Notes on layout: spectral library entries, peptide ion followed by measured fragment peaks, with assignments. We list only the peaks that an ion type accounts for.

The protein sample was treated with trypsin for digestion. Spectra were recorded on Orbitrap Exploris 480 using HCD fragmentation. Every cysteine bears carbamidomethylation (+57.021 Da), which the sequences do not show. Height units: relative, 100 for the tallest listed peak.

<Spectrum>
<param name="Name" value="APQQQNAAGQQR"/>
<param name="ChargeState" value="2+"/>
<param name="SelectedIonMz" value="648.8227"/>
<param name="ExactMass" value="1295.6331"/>
<x>129.065 141.102 169.096 175.118 226.117 354.176 488.256 559.292 613.297 630.324 744.366 855.400 872.434 1000.484 1111.508 1128.536</x>
<intensity>19 66 36 69 56 26 54 78 29 86 99 29 100 83 29 67</intensity>
<ann>"AG internal" "a2" "b2" "y1" "PQ internal" "PQQ internal" "y4" "y5" "y11^2" "y6" "y7" "y8-NH3" "y8" "y9" "y10-NH3" "y10"</ann>
</Spectrum>
Estimated probability: 99%

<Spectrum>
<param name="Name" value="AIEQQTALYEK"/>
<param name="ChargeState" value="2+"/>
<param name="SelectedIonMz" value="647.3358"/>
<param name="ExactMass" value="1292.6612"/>
<x>129.102 130.086 136.075 147.112 157.133 185.128 258.144 276.154 439.216 552.301 623.339 638.322 724.378 835.414 852.439 963.473 980.495 1092.526 1109.538</x>
<intensity>100 21 60 46 82 32 12 10 18 12 10 6 17 10 13 11 11 6 18</intensity>
<ann>"y1-H2O" "y1-NH3" "Y immonium" "y1" "a2" "b2" "y2-H2O" "y2" "y3" "y4" "y5" "p-H2O^2" "y6" "y7-NH3" "y7" "y8-NH3" "y8" "y9-NH3" "y9"</ann>
</Spectrum>
Estimated probability: 99%

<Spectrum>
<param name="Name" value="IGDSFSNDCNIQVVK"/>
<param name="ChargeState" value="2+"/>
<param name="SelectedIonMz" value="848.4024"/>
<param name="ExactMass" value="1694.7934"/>
<x>120.080 129.102 130.085 133.042 143.117 147.112 171.112 246.181 260.087 286.139 345.245 355.159 373.169 456.279 473.303 488.251 700.431 860.457 975.486 1089.527 1159.526 1176.549 1323.615</x>
<intensity>67 100 37 9 25 81 28 41 19 26 17 11 10 16 24 85 13 24 26 20 12 46 20</intensity>
<ann>"F immonium" "y1-H2O" "y1-NH3" "C(cam) immonium" "a2" "y1" "b2" "y2" "GDS internal" "b3" "y3" "b4-H2O" "b4" "y4-NH3" "y4" "y8^2" "y6" "y7" "y8" "y9" "y10-NH3" "y10" "y11"</ann>
</Spectrum>
Estimated probability: 99%